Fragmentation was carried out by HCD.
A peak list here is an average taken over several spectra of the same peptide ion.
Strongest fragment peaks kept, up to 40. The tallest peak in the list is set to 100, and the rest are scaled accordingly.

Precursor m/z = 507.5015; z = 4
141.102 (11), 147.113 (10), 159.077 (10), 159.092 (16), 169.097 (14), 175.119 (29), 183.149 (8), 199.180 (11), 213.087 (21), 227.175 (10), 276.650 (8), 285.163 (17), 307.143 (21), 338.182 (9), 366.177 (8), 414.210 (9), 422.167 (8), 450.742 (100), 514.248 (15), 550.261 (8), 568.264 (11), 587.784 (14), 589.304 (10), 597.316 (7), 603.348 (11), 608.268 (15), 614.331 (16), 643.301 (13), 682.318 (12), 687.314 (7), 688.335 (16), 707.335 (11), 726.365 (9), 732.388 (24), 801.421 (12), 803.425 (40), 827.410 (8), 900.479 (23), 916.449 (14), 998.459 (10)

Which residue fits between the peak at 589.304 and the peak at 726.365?
The step is 137.061; histidine (H) has residue mass 137.059 and matches it.

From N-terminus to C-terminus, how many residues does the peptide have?
It has 17 residues.

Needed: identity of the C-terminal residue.
R, arginine.

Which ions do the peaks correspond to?
mz,ion
159.09,y4+++
175.12,y1
414.21,y7++
514.25,y9++
587.78,y10++
589.30,y5
597.32,b5
643.30,y11-NH3++
726.37,y6
827.41,y7

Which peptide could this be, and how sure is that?
- KANPWQQFAETHNKGDR, probability 99%